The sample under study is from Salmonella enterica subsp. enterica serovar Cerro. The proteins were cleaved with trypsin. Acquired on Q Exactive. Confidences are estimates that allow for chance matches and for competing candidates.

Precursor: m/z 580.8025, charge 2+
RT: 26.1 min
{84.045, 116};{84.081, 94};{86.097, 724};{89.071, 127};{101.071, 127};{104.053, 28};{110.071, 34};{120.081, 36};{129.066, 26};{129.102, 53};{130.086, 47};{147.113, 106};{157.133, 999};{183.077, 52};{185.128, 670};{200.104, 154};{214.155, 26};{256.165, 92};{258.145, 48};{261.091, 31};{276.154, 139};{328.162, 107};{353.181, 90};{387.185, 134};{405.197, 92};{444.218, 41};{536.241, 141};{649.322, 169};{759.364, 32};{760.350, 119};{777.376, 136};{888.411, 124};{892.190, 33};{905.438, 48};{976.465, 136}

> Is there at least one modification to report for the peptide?
Nope.

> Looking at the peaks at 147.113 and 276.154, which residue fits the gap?
Taking the difference yields 129.041, in agreement with glutamate (E), residue mass 129.043.

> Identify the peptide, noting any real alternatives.
- ALAQQLMEEK [near certain]

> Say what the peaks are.
- immonium E-H2O, 84.045
- immonium K-NH3, 84.081
- immonium L/I, 86.097
- immonium Q, 101.071
- immonium M, 104.053
- y1-H2O, 129.102
- y1-NH3, 130.086
- y1, 147.113
- a2, 157.133
- b2, 185.128
- internal AQ, 200.104
- b3, 256.165
- y2-H2O, 258.145
- internal ME, 261.091
- y2, 276.154
- internal AQQ, 328.162
- y3-H2O, 387.185
- y3, 405.197
- y7-H2O²⁺, 444.218
- y4, 536.241
- y5, 649.322
- y6-H2O, 759.364
- y6-NH3, 760.350
- y6, 777.376
- y7-NH3, 888.411
- y7, 905.438

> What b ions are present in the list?
b2 and b3.

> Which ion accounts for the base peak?
That's a2 at m/z 157.133, in other words the first 2 residues (AL), charge 1+, minus CO.

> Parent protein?
N-acetylneuraminate lyase (nanA, Q8ZLQ6, Salmonella typhimurium), residues 287 to 296; the same sequence is also encoded elsewhere (other genes: 2).

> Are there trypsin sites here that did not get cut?
Count: 0.